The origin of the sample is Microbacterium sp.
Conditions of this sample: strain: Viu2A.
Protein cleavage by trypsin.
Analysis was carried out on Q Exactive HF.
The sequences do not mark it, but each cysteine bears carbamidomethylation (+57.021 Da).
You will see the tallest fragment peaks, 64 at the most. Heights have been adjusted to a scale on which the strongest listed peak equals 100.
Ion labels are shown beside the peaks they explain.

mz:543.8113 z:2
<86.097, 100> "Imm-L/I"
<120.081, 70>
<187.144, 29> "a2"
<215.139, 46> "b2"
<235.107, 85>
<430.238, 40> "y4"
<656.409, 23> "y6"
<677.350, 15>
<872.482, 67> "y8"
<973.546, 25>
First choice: LTSEILGTPR (probable)
Intensity explained: 61%
Precursor neutral mass: 1085.608 Da